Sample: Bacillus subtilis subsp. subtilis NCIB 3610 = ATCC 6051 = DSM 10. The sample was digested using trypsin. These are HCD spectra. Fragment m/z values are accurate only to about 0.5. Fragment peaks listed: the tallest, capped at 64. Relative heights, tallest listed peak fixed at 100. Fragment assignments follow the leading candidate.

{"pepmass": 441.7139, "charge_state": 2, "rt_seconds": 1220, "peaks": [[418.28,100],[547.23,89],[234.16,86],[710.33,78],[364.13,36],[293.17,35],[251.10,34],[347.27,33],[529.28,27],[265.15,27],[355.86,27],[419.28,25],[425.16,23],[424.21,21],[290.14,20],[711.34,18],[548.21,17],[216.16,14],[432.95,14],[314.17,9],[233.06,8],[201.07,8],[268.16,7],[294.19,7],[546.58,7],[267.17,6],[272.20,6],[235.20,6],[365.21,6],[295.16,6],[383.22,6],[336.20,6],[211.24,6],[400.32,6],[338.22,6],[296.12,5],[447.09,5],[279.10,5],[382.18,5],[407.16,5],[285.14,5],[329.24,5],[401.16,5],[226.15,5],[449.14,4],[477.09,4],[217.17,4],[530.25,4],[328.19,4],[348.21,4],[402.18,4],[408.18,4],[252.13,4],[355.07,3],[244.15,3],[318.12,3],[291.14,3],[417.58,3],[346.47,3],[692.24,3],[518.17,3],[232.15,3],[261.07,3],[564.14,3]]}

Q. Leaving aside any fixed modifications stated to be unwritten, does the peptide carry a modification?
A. No modification to report.

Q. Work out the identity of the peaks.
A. 234.16 -> y2 +SK, 347.27 -> y3 +L, 418.28 -> y4 +A, 547.23 -> y5 +E, 710.33 -> y6 +Y, 355.86 -> y6²⁺, 336.20 -> b3 +GDY, 216.16 -> y2-H2O, 329.24 -> y3-H2O, 400.32 -> y4-H2O, 529.28 -> y5-H2O, 265.15 -> y5-H2O²⁺, 318.12 -> b3-H2O, 447.09 -> b4-H2O, 518.17 -> b5-H2O, 432.95 -> precursor-H2O²⁺, 419.28 -> y4 isotope, 548.21 -> y5 isotope, 711.34 -> y6 isotope

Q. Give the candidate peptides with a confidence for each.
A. GDYEALSK
How sure: 0.99
Alternative assignments: -